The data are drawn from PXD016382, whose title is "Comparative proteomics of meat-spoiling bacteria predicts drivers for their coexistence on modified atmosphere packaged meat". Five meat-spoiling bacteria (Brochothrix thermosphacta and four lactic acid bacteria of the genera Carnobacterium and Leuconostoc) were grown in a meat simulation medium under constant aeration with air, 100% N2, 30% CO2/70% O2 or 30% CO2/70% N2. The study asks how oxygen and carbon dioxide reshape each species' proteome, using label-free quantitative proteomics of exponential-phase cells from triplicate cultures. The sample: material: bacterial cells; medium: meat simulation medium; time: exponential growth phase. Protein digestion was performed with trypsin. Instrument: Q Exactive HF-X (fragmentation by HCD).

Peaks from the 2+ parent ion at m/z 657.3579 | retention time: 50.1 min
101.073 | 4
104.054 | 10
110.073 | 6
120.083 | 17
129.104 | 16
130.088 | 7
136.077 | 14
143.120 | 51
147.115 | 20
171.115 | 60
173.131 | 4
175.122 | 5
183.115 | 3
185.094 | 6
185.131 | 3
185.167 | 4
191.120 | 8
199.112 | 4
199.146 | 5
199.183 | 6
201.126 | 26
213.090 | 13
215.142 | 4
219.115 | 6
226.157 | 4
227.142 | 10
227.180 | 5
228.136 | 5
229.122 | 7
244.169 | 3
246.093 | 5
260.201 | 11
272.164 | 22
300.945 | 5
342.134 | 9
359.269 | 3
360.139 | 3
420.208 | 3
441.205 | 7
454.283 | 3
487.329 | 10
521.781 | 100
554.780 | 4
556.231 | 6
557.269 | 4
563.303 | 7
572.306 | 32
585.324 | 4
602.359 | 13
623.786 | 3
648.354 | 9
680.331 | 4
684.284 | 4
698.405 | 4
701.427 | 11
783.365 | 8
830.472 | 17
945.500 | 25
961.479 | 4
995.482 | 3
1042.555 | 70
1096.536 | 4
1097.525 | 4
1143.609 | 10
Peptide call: GITPDEVDQVLK
Certainty: near certain
Elemental formula: C57H96N14O21 | Calculated monoisotopic mass: 1312.6874 Da | Mass error: +10.5 ppm | Cleavages seen: 10 of 11 | Source protein: SNF2 helicase associated domain-containing protein (RAK27_05720, A0AAW9JRB4) | Location: 511-522 | Species: Carnobacterium maltaromaticum | Order not fixed by the main ion series: G1-I2
Fragment annotation: y9++ at 521.781 | y9 at 1042.555 | b2 at 171.115 | a2 at 143.120 | y10++ at 572.306 | int(EV-CO) at 201.126 | y8 at 945.500 | b3 at 272.164 | y1 at 147.115 | y7 at 830.472 | y1-H2O at 129.104 | int(PD) at 213.090 | y5 at 602.359 | y2 at 260.201 | y6 at 701.427 | y10 at 1143.609 | y4 at 487.329 | p-H2O++ at 648.354 | int(PDE) at 342.134 | y1-NH3 at 130.088 | y10-H2O++ at 563.303 | int(EV) at 229.122 | int(PDEV) at 441.205 | int(PD-CO) at 185.094 | int(PDEVD) at 556.231 | int(QV) at 228.136 | int(TP) at 199.112 | int(IT) at 215.142 | imm Q at 101.073 | y3 at 359.269 | a3 at 244.169